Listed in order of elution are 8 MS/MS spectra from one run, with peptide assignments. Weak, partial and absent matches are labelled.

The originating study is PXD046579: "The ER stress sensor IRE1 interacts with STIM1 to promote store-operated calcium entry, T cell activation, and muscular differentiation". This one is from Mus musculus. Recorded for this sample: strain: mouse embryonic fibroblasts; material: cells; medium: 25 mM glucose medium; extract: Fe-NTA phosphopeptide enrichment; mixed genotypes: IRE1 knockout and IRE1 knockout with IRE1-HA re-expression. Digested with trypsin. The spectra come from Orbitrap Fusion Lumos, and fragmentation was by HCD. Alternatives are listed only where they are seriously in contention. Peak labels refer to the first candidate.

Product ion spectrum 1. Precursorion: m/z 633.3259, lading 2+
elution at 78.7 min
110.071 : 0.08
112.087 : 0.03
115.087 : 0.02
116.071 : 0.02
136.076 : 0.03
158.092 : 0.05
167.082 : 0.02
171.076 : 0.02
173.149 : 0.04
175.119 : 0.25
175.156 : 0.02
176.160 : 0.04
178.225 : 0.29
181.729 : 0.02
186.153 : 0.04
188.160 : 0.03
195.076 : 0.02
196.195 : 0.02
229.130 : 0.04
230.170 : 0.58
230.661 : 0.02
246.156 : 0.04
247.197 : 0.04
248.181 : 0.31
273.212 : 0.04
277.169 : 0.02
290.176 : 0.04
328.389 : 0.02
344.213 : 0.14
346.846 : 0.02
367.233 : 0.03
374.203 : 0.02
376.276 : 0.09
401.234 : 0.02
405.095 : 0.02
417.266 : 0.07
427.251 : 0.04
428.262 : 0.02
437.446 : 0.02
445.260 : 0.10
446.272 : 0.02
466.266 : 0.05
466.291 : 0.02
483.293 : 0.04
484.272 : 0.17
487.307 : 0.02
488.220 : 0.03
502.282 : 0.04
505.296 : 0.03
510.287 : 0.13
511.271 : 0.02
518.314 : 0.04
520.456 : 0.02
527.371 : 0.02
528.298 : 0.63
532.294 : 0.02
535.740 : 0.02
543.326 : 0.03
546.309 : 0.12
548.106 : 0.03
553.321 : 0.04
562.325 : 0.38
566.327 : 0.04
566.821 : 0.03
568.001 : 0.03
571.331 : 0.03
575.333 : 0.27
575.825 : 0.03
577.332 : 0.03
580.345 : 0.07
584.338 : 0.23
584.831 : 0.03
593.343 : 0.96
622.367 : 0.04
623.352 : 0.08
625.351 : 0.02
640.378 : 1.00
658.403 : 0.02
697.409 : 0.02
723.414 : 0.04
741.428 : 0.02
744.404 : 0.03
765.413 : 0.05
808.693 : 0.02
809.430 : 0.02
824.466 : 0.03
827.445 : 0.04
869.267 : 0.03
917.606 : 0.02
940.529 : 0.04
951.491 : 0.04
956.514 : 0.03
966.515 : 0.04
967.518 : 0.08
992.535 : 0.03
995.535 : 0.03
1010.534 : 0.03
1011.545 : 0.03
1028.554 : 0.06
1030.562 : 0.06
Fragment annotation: {"R-17 immonium": 112.09, "y1-17": 158.09, "y1": 175.12, "y2-17": 229.13, "tag ion": 230.17, "y2": 246.16, "b1": 344.21, "a2": 417.27, "b2-18": 427.25, "y4-18": 428.26, "b2": 445.26, "y4": 446.27, "internal PPSLA": 466.27, "b3-98": 528.30, "y5": 543.33, "precursor-98^2+": 584.34, "y6-18": 622.37, "y6-17": 623.35, "b4-98": 625.35, "y6": 640.38, "y7-98": 723.41, "b6-98": 809.43, "y8-98": 824.47}
Best match: [TMT6plex]-NTT[Phospho]PPSLAR (95%)
Modifications: a TMT 6/10/11-plex tag on the N-terminus and phosphorylation on T3 | Molecular formula: C48[13C]4H90N14[15N]O19P | Bond coverage: 7 of 8

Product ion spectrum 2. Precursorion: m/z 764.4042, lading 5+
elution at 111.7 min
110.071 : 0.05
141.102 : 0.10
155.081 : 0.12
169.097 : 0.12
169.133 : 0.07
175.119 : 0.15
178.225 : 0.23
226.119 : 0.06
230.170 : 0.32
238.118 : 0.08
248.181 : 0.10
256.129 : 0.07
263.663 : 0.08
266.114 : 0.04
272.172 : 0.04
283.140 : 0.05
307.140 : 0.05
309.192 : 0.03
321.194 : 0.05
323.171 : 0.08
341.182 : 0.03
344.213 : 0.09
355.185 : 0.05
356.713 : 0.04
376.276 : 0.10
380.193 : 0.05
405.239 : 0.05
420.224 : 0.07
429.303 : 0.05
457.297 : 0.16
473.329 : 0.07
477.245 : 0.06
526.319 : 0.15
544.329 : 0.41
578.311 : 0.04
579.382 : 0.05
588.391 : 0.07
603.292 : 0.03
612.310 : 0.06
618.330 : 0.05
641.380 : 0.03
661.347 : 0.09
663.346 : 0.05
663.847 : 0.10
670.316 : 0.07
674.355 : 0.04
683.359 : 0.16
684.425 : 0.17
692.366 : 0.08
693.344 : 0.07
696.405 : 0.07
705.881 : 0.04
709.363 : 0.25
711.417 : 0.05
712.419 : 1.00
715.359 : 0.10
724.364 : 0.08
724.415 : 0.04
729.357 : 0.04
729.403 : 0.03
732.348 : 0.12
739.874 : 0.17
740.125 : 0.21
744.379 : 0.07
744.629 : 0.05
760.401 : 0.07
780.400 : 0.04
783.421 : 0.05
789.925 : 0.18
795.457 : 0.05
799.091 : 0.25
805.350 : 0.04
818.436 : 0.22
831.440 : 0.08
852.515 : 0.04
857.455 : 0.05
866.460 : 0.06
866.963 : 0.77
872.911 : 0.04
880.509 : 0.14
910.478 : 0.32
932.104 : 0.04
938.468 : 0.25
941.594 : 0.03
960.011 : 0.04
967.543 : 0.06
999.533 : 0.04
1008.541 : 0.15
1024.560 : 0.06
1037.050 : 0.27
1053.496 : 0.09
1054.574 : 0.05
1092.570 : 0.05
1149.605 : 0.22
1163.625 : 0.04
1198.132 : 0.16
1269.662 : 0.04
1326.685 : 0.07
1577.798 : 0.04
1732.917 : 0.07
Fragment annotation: {"internal PA-28": 141.10, "internal GP": 155.08, "internal PA": 169.10, "y1": 175.12, "internal PQ": 226.12, "tag ion": 230.17, "internal SPA-18": 238.12, "internal SPA": 256.13, "internal QGP": 283.14, "internal PPQ": 323.17, "internal GPVS": 341.18, "b1": 344.21, "y7^2+": 355.19, "internal QGPP": 380.19, "internal PPPQ": 420.22, "a2": 429.30, "b2": 457.30, "internal PPPQG": 477.25, "b3-18": 526.32, "b3": 544.33, "y16^3+": 578.31, "y6": 612.31, "b4": 641.38, "a5": 684.43, "y12^2+": 705.88, "y7": 709.36, "b5": 712.42, "y8": 780.40, "y14^2+": 789.93, "internal PGPAK[TMT6plex]D": 795.46, "y23^3+": 799.09, "y15^2+": 818.44, "y24^3+": 831.44, "a7": 852.52, "y16^2+": 866.96, "b7": 880.51, "y17^2+": 910.48, "y10": 938.47, "y18^2+": 960.01, "b8": 967.54, "y19-18^2+": 999.53, "y19^2+": 1008.54, "y20^2+": 1037.05, "y11": 1053.50, "b9": 1054.57, "y21-17^2+": 1092.57, "y22^2+": 1149.61, "y23^2+": 1198.13, "b11": 1269.66, "b12": 1326.69, "y16": 1732.92}
Best match: [TMT6plex]-NLSPAPASSSQGPPPQGPVSPGPAK[TMT6plex]DASAPGGPPER (99%)
Modifications: a TMT 6/10/11-plex tag on the N-terminus and a TMT 6/10/11-plex tag on K25 | Molecular formula: C160[13C]8H267N45[15N]2O54 | Bond coverage: 26 of 35 | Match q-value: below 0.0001

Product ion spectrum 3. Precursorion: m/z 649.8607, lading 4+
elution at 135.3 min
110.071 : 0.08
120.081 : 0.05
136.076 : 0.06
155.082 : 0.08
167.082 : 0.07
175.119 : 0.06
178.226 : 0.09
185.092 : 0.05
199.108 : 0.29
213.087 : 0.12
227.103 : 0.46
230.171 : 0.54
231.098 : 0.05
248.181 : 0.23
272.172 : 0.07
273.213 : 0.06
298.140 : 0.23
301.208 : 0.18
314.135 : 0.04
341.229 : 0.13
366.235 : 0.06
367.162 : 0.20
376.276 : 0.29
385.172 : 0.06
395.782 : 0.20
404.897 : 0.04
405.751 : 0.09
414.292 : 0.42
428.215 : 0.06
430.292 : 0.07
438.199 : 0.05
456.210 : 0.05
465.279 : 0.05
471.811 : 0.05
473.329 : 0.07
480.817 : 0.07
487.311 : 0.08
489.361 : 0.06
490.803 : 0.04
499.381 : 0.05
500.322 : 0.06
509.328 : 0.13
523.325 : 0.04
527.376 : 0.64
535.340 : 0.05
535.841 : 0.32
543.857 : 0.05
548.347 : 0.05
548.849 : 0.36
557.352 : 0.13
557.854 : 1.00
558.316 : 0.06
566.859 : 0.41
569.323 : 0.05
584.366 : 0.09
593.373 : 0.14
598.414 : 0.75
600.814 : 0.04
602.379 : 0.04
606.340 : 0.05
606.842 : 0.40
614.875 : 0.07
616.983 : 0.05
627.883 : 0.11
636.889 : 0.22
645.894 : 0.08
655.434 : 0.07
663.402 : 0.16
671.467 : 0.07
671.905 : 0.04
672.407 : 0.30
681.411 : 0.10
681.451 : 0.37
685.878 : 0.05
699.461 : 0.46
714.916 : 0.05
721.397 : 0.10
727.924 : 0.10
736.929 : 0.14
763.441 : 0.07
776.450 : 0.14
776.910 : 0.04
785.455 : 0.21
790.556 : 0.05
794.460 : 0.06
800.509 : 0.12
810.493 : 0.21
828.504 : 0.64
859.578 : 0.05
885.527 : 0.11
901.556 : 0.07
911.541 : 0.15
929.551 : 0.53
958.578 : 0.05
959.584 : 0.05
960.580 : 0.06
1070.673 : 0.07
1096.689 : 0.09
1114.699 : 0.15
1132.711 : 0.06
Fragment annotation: {"internal PG": 155.08, "internal TP": 199.11, "internal TE-18": 213.09, "internal PE": 227.10, "tag ion": 230.17, "internal TE": 231.10, "a1": 273.21, "internal PEA": 298.14, "b1": 301.21, "y1": 376.28, "internal PEAS": 385.17, "y3^2+": 395.78, "y7^3+": 404.90, "b2": 414.29, "y4-98^2+": 430.29, "internal PEASA": 456.21, "y5-98^2+": 480.82, "a3": 499.38, "y6-98^2+": 509.33, "b3": 527.38, "y7-98^2+": 557.85, "y6^2+": 558.32, "y8-98^2+": 593.37, "b4": 598.41, "y7^2+": 606.84, "y9-98^2+": 636.89, "a5": 671.47, "y10-98^2+": 672.41, "b5-18": 681.45, "y9^2+": 685.88, "b5": 699.46, "y10^2+": 721.40, "y11-98^2+": 736.93, "y11-18^2+": 776.91, "y12-98^2+": 785.46, "y3": 790.56, "a6": 800.51, "b6-18": 810.49, "b6": 828.50, "y4-98": 859.58, "a7": 901.56, "b7-18": 911.54, "b7": 929.55, "y7-98": 1114.70}
Best match: [TMT6plex]-ALLATETPEASAPGTS[Phospho]GK[TMT6plex]K[TMT6plex] (95%)
Modifications: a TMT 6/10/11-plex tag on the N-terminus, phosphorylation on S16, a TMT 6/10/11-plex tag on K18 and a TMT 6/10/11-plex tag on K19 | Molecular formula: C102[13C]12H194N24[15N]3O38P | Bond coverage: 13 of 18

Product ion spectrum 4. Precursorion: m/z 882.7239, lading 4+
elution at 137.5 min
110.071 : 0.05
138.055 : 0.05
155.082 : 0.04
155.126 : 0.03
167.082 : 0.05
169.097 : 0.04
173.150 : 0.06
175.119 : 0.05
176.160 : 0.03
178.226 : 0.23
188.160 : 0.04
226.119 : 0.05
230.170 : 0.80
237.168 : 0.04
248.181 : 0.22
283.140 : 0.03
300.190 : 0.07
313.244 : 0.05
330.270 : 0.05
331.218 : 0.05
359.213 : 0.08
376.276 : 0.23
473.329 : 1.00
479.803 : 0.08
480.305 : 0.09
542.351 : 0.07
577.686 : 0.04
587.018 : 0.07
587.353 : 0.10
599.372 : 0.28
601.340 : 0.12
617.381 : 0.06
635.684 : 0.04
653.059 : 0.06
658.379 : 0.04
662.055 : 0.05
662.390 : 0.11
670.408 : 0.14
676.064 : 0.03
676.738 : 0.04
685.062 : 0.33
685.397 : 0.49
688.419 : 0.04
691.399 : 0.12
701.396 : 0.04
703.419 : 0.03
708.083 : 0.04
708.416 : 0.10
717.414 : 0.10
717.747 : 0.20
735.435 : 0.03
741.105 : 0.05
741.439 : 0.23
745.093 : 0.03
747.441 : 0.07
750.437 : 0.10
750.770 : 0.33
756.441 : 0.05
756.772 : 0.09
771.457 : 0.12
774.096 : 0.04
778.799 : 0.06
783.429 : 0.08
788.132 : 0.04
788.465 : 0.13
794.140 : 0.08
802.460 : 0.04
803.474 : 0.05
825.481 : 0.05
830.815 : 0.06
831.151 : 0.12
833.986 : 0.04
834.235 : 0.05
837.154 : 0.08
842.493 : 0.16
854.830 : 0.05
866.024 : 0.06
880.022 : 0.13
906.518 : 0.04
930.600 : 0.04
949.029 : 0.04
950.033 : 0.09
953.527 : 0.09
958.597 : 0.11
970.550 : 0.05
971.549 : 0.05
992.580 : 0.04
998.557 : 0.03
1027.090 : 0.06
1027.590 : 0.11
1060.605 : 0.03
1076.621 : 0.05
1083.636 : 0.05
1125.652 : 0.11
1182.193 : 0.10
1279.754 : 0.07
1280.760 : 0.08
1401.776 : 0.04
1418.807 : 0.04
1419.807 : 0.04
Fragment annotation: {"tag ion": 230.17, "y2^2+": 237.17, "y4-98^2+": 300.19, "a1": 331.22, "b1": 359.21, "y1": 376.28, "y2": 473.33, "b4^2+": 479.80, "b4^2+ M+1": 480.31, "y3-98": 542.35, "b9^3+": 587.02, "b9^3+ M+1": 587.35, "y4-98": 599.37, "b3": 601.34, "b11^3+": 662.06, "b11^3+ M+1": 662.39, "y5-98": 670.41, "b8^2+": 701.40, "y6-98": 771.46, "y7-98": 842.49, "b9^2+": 880.02, "a4": 930.60, "b4": 958.60, "y8-98": 970.55, "y8-98 M+1": 971.55, "b11^2+": 992.58, "b12-98^2+": 1027.09, "b12-98^2+ M+1": 1027.59, "y9-98": 1083.64, "y11-98": 1279.75, "y11-98 M+1": 1280.76, "b8": 1401.78}
Best match: [TMT6plex]-ELEK[TMT6plex]PMQSK[TMT6plex]PQS[Phospho]PVIQATAGS[Phospho]PK[TMT6plex] (98%)
Modifications: a TMT 6/10/11-plex tag on the N-terminus, a TMT 6/10/11-plex tag on K4, a TMT 6/10/11-plex tag on K9, phosphorylation on S12, phosphorylation on S21 and a TMT 6/10/11-plex tag on K23 | Molecular formula: C138[13C]16H261N33[15N]4O49P2S | Bond coverage: 8 of 22

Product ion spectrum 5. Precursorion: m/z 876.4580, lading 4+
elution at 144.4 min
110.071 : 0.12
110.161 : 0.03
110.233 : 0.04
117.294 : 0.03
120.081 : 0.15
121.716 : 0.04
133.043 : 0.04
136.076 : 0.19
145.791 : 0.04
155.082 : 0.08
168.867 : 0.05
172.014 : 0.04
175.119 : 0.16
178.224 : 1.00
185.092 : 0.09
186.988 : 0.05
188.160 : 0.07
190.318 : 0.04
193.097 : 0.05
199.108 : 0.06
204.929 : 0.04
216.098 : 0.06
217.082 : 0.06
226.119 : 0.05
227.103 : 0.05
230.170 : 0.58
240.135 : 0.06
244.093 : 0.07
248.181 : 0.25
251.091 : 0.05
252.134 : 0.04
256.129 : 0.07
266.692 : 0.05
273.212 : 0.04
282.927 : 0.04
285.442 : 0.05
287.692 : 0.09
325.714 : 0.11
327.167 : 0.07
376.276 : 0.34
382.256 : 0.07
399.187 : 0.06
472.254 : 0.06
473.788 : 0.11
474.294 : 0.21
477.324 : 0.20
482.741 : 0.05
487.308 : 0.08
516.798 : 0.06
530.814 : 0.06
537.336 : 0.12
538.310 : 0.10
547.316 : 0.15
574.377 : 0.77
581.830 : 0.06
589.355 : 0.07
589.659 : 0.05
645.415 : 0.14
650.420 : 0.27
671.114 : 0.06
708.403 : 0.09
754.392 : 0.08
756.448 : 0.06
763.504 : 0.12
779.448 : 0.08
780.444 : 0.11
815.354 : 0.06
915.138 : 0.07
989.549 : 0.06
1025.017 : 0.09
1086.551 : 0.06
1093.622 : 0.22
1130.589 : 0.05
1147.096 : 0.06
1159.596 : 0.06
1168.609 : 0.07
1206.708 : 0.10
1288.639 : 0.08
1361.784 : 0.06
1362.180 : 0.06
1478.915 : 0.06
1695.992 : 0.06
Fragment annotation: {"H immonium": 110.07, "Y immonium": 136.08, "tag ion": 230.17, "y3^2+": 287.69, "b4^2+": 325.71, "y1": 376.28, "b5^2+": 382.26, "b7-18^2+": 473.79, "y2": 477.32, "b3": 537.34, "b8-18^2+": 538.31, "b8^2+": 547.32, "y3": 574.38, "y4": 645.42, "b4": 650.42, "y5-17": 756.45, "b5": 763.50, "b8": 1093.62, "b9": 1206.71}
Best match: [TMT6plex]-HGIILNSEIATNGETSDTVNDVGYQAPTK[TMT6plex] (90%)
Modifications: a TMT 6/10/11-plex tag on the N-terminus and a TMT 6/10/11-plex tag on K29 | Molecular formula: C145[13C]8H246N38[15N]2O53 | Bond coverage: 9 of 28 | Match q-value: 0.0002

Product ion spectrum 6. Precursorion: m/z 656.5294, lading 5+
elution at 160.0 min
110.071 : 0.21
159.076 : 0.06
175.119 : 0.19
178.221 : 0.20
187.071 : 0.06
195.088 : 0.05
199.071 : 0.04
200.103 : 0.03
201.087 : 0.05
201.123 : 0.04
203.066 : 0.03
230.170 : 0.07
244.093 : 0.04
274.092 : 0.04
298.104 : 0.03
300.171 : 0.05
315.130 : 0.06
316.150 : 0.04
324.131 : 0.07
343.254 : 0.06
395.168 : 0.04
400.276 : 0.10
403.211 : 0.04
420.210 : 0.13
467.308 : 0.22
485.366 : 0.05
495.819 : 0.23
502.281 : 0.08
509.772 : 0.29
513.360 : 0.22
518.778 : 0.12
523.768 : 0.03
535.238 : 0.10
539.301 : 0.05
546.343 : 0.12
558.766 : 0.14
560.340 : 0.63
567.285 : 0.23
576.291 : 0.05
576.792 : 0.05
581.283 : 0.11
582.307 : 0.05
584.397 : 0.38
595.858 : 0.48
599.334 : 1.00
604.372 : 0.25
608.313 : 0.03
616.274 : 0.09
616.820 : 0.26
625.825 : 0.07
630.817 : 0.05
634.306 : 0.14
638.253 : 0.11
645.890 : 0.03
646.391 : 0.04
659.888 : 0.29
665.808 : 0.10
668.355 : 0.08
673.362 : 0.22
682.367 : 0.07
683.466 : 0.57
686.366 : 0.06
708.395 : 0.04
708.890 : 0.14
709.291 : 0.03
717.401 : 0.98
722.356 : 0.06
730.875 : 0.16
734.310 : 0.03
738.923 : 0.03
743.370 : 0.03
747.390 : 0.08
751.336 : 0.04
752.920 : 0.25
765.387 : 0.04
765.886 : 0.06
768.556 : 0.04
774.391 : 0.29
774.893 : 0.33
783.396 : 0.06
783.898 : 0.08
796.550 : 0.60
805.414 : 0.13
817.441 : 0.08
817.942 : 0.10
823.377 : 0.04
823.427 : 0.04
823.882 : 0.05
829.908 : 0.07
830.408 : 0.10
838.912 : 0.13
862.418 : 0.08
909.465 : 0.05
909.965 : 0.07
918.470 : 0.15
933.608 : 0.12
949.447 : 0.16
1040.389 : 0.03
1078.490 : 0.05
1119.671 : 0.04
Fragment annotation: {"H immonium": 110.07, "internal GE-28": 159.08, "y1": 175.12, "internal GE": 187.07, "internal HG": 195.09, "internal AQ": 200.10, "internal EA": 201.09, "internal SD": 203.07, "tag ion": 230.17, "internal QD": 244.09, "y5^2+": 300.17, "internal AQD": 315.13, "internal SDL": 316.15, "internal HGE": 324.13, "b1": 343.25, "internal HGEA": 395.17, "b2": 400.28, "y7-98^2+": 403.21, "b7^2+": 467.31, "a3": 485.37, "b8^2+": 495.82, "y4": 502.28, "y9-98^2+": 509.77, "b3": 513.36, "y9^2+": 558.77, "b9^2+": 560.34, "y10-98^2+": 567.29, "y5-17": 582.31, "b4": 584.40, "b10^2+": 595.86, "y5": 599.33, "y10^2+": 616.27, "y11-98^2+": 616.82, "b11^2+": 659.89, "y11^2+": 665.81, "y6-98": 668.36, "y12-98^2+": 673.36, "b5": 683.47, "b12-18^2+": 708.40, "b12-17^2+": 708.89, "b12^2+": 717.40, "y12^2+": 722.36, "y13-98^2+": 730.88, "b13^2+": 752.92, "a6": 768.56, "y14-98^2+": 774.39, "y14-98^2+ M+1": 774.89, "b6": 796.55, "y7-98": 805.41, "b14^2+": 817.44, "b14^2+ M+1": 817.94, "y14^2+": 823.38, "y14^2+ M+1": 823.88, "y15-98^2+": 838.91, "b16-18^2+": 909.47, "b16-17^2+": 909.97, "b16^2+": 918.47, "b7": 933.61, "b9": 1119.67}
Best match: [TMT6plex]-LGIAVIHGEAQDAESDLVDGRHS[Phospho]PPMVR (99%)
Modifications: a TMT 6/10/11-plex tag on the N-terminus and phosphorylation on S23 | Molecular formula: C134[13C]4H226N40[15N]O47PS | Bond coverage: 21 of 27 | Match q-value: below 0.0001

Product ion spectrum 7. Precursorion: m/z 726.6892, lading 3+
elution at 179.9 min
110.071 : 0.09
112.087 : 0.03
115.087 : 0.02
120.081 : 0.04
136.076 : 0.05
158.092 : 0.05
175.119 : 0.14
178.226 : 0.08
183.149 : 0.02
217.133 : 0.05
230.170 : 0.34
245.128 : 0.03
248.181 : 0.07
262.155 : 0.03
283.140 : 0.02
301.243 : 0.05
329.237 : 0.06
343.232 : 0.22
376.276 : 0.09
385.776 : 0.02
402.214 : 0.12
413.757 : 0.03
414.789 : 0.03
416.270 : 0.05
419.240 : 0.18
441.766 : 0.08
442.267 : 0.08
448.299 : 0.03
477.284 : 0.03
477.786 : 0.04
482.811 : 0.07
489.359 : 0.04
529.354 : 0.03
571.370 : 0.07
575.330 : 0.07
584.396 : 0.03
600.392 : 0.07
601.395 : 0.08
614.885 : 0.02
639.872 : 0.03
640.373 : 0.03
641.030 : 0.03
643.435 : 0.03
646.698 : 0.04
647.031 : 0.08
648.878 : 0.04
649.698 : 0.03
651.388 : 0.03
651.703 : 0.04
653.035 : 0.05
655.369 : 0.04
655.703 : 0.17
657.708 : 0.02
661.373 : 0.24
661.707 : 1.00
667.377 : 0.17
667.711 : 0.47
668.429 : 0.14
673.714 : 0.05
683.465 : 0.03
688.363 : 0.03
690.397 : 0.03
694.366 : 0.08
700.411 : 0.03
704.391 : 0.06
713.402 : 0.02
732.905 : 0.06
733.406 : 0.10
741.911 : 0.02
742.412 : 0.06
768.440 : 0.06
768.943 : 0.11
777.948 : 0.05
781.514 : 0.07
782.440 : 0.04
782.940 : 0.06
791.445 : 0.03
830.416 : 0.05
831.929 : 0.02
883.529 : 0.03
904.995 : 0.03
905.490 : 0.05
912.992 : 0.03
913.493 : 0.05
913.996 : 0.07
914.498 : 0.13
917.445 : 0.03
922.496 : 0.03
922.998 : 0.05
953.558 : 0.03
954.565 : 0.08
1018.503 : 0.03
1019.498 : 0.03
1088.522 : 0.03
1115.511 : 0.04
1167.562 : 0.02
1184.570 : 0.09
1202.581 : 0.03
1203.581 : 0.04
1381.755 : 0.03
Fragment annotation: {"R-17 immonium": 112.09, "F immonium": 120.08, "y1-17": 158.09, "y1": 175.12, "tag ion": 230.17, "a1": 301.24, "b1": 329.24, "b4^2+": 343.23, "y3-17": 402.21, "b2": 416.27, "y3": 419.24, "b6^2+": 448.30, "b7-98^2+": 482.81, "b3": 529.35, "y5": 575.33, "b4-17": 668.43, "b5-17": 781.51, "y8-98": 830.42, "y9-98": 917.45, "y10-98": 1018.50, "y10-98 M+1": 1019.50}
Best match: [TMT6plex]-VSIRLPS[Phospho]TSGS[Phospho]EGVPFR (75%) or [TMT6plex]-VSIRLPS[Phospho]TS[Phospho]GSEGVPFR (20%)
Same sequence; the site is what is uncertain.

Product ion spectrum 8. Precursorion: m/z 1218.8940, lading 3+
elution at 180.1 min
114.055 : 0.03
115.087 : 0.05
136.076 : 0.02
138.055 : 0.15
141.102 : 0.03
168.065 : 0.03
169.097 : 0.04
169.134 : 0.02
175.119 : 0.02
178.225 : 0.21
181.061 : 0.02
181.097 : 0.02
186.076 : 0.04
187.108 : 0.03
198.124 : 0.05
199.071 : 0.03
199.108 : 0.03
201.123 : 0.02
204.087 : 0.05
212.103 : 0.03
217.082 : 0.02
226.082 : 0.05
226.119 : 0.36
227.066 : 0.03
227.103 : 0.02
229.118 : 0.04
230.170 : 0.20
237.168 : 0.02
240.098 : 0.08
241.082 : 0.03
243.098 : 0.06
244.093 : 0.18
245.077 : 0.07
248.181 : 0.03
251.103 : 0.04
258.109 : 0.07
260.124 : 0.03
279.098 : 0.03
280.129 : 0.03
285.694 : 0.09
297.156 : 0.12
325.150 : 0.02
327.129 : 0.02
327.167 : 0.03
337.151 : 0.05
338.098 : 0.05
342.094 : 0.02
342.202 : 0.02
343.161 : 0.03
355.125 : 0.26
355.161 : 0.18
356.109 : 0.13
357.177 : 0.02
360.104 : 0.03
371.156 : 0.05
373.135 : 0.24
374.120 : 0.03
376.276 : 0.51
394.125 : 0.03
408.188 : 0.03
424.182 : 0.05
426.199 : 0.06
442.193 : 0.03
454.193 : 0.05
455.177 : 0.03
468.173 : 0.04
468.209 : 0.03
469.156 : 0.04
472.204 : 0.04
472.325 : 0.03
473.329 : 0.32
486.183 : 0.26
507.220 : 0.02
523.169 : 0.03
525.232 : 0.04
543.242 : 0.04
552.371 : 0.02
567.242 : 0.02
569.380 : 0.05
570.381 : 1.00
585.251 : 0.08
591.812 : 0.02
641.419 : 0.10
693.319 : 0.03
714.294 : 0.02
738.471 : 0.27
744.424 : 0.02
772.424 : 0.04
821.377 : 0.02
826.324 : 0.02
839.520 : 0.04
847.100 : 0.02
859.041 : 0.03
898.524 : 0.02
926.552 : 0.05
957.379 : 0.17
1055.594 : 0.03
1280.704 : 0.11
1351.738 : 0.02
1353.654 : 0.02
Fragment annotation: {"b1": 114.06, "Y immonium": 136.08, "internal AP-28": 141.10, "internal AP": 169.10, "internal TP-18": 181.10, "internal PQ-28": 198.12, "internal ES-18": 199.07, "internal TP": 199.11, "internal VE-28": 201.12, "internal ES": 217.08, "internal PQ": 226.12, "internal DE-18": 227.07, "internal EP": 227.10, "internal VE": 229.12, "tag ion": 230.17, "y2^2+": 237.17, "internal EQ-18": 240.10, "b2": 243.10, "internal QD": 244.09, "internal DE": 245.08, "internal DY-28": 251.10, "internal EQ": 258.11, "internal DY": 279.10, "y3^2+": 285.69, "internal PQA": 297.16, "internal EPQ-18": 337.15, "internal DED-18": 342.09, "internal LLD": 342.20, "a3": 343.16, "internal EQD-18": 355.13, "internal EPQ": 355.16, "internal EDE-18": 356.11, "internal NEL": 357.18, "internal DED": 360.10, "b3": 371.16, "internal EQD": 373.14, "internal EDE": 374.12, "y1": 376.28, "internal DYD": 394.13, "internal EPQA": 426.20, "internal PQES": 442.19, "b4-18": 468.17, "b4-17": 469.16, "internal EQDV": 472.20, "y2": 473.33, "b4": 486.18, "internal DYDE": 523.17, "internal PQEST": 543.24, "y3-18": 552.37, "b5-18": 567.24, "y3": 570.38, "b5": 585.25, "y4": 641.42, "b6": 714.29, "y5": 738.47, "y6": 839.52, "y7": 926.55, "b8": 957.38, "y8": 1055.59, "y10": 1280.70, "y11": 1351.74}
Best match: [Acetyl]-AEQDVENELLDYDEDEEPQAPQESTPAPPK[TMT6plex] (99%)
Modifications: acetylation on the N-terminus and a TMT 6/10/11-plex tag on K30 | Molecular formula: C153[13C]4H237N36[15N]O63 | Bond coverage: 17 of 29 | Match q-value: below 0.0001